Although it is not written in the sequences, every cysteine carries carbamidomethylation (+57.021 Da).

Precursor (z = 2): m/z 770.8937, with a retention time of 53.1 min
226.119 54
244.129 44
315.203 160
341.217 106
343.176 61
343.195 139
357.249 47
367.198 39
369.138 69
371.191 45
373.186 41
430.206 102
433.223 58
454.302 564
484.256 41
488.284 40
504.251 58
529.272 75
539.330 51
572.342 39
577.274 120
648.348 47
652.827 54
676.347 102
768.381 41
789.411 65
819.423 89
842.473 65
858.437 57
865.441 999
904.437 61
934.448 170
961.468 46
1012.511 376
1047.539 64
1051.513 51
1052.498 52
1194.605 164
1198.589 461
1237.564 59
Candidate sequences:
  VSGVWFPYTTVER - fairly high
Modifications: none
Chemical formula: C73H105N17O20
Calculated mass: 1539.7722 Da
Precursor error: +0.4 ppm
Matched intensity: 55%
Cleavages seen: 5 of 12
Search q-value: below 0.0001
Annotated peaks:
ion	m/z
b3-H2O+	226.119
b3+	244.129
a4+	315.203
internal GVW	343.176
b4+	343.195
internal SGVW	430.206
y7++	433.223
b5+	529.272
a6+	648.348
b6+	676.347
y6+	768.381
y7+	865.441
y8+	1012.511
y9+	1198.589

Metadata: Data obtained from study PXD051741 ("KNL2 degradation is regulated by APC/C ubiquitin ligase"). Organism of origin: Arabidopsis thaliana. Sample details: extract: IgG bead affinity purification, in-gel tryptic digest. The enzyme used for digestion was trypsin. For these measurements the instrument was maXis.